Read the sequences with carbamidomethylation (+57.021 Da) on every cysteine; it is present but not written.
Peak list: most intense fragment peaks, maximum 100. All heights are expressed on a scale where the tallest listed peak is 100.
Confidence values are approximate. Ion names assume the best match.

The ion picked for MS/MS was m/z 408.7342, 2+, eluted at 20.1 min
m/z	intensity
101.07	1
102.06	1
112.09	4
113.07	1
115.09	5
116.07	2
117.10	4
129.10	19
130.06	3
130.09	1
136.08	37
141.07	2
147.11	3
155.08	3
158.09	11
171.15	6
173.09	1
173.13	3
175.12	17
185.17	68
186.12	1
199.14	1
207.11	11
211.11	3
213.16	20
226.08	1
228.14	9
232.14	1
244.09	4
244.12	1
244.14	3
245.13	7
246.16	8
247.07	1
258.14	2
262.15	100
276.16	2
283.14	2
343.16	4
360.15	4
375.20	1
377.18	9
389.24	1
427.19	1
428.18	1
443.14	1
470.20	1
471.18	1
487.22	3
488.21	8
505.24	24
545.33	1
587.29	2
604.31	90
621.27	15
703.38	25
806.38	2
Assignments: 175.12 (y1 +R) | 262.15 (y2 +S) | 377.18 (y3 +D) | 505.24 (y4 +Q) | 604.31 (y5 +V) | 703.38 (y6 +V) | 213.16 (b2 +IV) | 158.09 (y1-NH3) | 244.14 (y2-H2O) | 245.13 (y2-NH3) | 360.15 (y3-NH3) | 487.22 (y4-H2O) | 488.21 (y4-NH3) | 244.12 (y4-H2O++) | 587.29 (y5-NH3) | 185.17 (a2) | 171.15 (internal VV-CO) | 199.14 (internal VV) | 228.14 (internal VQ) | 244.09 (internal QD) | 343.16 (internal VQD) | 101.07 (imm(Q)) | 112.09 (imm(R-NH3))
Shortlist:
* IVVQDSR (secure)
Chemical formula: C34H61N11O12
Calculated monoisotopic mass: 815.4501 Da
Explained intensity: 74%

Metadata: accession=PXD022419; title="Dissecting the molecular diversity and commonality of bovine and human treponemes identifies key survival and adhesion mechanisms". Proteins were proteolysed with trypsin. Acquisition was done on Q Exactive.